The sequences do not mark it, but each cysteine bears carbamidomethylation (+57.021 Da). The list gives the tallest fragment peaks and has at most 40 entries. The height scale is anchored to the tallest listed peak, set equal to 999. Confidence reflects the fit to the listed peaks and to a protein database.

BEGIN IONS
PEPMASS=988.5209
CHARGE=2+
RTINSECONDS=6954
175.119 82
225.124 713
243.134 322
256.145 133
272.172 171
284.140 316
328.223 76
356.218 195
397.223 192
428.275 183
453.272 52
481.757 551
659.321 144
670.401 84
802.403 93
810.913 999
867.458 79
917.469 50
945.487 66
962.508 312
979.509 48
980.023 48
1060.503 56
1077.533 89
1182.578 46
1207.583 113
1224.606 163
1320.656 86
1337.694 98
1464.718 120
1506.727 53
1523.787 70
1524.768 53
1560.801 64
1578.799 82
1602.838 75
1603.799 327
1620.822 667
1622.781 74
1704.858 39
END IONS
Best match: (+42.01)-SLIPWLFDYEIERPR
Probability: 99%
Modified residues: acetylation on the N-terminus
Elemental formula: C94H138N22O25
Theoretical neutral mass: 1975.0203 Da
Cleavages seen: 11 of 14
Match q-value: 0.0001
Source protein: Heat shock protein hsp 19.9 (Hsp19.9, Q5R1P7)
Residues the ladder does not order: S1-L2, Y9-E10, I11-E12
Explained peaks: 810.91 y12++, 225.12 b2-H2O, 1620.82 y12, 481.76 y7++, 1603.80 y12-NH3, 243.13 b2, 284.14 int PW, 962.51 y7, 356.22 b3, 397.22 int IPW, 428.28 y3, 272.17 y2, 1224.61 y9, 659.32 int PWLFD, 256.15 int PW-CO, 1207.58 y9-NH3, 1337.69 y10, 802.40 y12-NH3++, 1077.53 y8, 1320.66 y10-NH3, 670.40 y5, 175.12 y1, 867.46 y13++, 328.22 a3, 945.49 y7-NH3, 1060.50 y8-NH3, 1506.73 y11-NH3, 453.27 b4, 979.51 precursor-H2O++, 1704.86 b13

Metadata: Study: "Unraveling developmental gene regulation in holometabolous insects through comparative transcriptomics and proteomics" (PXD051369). The sample was obtained from Bombyx mori. The sample: material: whole animal; time: egg, freshly laid (white); stage: egg. enzyme=trypsin. Spectra were acquired by HCD fragmentation; the instrument was Orbitrap Exploris 480.